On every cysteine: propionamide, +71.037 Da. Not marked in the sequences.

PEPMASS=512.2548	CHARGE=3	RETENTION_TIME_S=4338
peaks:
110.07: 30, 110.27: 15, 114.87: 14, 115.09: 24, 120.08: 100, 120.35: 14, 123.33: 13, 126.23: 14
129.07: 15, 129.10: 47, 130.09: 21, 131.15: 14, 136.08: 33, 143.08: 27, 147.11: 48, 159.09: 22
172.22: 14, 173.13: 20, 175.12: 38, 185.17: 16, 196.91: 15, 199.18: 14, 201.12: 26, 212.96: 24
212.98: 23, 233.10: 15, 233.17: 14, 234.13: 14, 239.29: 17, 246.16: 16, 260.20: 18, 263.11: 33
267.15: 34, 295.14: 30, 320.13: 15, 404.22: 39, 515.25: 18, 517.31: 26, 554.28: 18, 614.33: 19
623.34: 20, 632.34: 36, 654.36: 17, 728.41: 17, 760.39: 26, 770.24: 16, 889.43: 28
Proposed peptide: AAGFDAIEQDLTQR
Certainty: very high, 99%
Alternative assignments: none in contention
Modified residues: none | Chemical formula: C65H103N19O24 | Precursor mass error: +0.2 ppm | Bonds covered: 7 of 13 | Measured neutral mass: 1533.743 Da | Stretches of unproven order: G3-I7, T12-Q13
Labelled peaks: 115.09 [a2] | 120.08 [imm F] | 143.08 [b2] | 175.12 [y1] | 320.13 [GFD internal] | 404.22 [y3] | 517.31 [y4] | 614.33 [y5-H2O] | 632.34 [y5] | 760.39 [y6] | 889.43 [y7]

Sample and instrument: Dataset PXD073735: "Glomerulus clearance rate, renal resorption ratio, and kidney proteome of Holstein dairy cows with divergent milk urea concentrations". The sample analysed here came from Bos taurus. The proteins had been digested by trypsin. Measured on Q Exactive HF.